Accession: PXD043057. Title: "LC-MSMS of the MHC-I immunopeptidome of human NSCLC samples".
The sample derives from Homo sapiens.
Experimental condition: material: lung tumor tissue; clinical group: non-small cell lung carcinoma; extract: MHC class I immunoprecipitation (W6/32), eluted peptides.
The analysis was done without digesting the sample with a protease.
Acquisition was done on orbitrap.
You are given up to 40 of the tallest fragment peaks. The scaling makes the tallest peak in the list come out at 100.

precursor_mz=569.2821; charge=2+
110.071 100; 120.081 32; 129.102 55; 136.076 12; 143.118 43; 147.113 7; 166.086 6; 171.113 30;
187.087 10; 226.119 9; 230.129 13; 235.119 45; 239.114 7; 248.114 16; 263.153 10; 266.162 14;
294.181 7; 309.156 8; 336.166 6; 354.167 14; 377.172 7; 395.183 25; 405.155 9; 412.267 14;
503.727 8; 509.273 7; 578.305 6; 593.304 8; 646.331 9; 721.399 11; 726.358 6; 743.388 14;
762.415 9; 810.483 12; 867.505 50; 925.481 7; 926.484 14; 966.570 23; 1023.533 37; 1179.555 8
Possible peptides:
#1 AWHPHTNKF (high, 99%)
Monoisotopic mass: 1136.5516 Da
Mass error: -1.7 ppm
Cleavages seen: 5 of 8
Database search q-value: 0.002
Organism: Homo sapiens
Neutral mass: 1136.550 Da
Order not fixed by the main ion series: A1-H3, T6-N7
Peak assignments:
imm H 110.071
imm F 120.081
y1 166.086
a2 230.129
y2 294.181
int PHT 336.166
b3-H2O 377.172
b3 395.183
y4 509.273
int PHTNK 578.305
y5 646.331
y6-NH3 726.358
y6 743.388
Probable co-eluting peptide: AVVGGLDIHKK, 2+, precursor 568.84. Ions: y1 147.113, b2 171.113, y3 412.267, y7 810.483, y8 867.505, y9 966.570